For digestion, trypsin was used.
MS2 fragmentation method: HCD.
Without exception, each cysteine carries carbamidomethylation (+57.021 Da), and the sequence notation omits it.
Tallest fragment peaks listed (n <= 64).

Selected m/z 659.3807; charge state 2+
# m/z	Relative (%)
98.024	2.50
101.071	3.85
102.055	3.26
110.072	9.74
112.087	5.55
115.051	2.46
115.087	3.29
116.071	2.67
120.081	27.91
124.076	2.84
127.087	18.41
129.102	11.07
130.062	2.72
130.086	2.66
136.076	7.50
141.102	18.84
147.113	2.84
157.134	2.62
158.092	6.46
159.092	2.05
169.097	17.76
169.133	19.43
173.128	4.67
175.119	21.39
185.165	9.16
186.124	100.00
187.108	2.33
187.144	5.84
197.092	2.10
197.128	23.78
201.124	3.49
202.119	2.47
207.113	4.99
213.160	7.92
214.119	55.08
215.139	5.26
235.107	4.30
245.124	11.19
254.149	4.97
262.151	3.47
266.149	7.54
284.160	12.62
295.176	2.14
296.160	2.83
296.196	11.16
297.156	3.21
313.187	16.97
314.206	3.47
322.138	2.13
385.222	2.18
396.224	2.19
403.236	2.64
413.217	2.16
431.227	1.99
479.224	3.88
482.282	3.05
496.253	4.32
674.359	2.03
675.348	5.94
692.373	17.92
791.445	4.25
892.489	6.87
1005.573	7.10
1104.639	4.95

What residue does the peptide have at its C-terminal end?
R, that is, arginine.

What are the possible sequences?
#1 NVVLTVPVSFSR - 99%

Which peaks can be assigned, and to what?
175.12  y1
262.15  y2
496.25  y4
692.37  y6
791.45  y7
396.22  y7^2+
892.49  y8
1005.57  y9
1104.64  y10
214.12  b2
313.19  b3
158.09  y1-NH3
245.12  y2-NH3
479.22  y4-NH3
674.36  y6-H2O
675.35  y6-NH3
197.09  b2-NH3
295.18  b3-H2O
296.16  b3-NH3
186.12  a2
169.10  int(VS-H2O)
169.13  int(VP-CO)
173.13  int(TV-CO)
185.17  int(VL-CO)
187.11  int(VS)
187.14  int(LT-CO)
197.13  int(VP)
201.12  int(TV)
207.11  int(SF-CO)
213.16  int(VL)
215.14  int(LT)
235.11  int(SF)
266.15  int(PVS-H2O)
284.16  int(PVS)
296.20  int(VPV)
314.21  int(VLT)
322.14  int(SFS)
431.23  int(PVSF)
112.09  imm. R-NH3
120.08  imm. F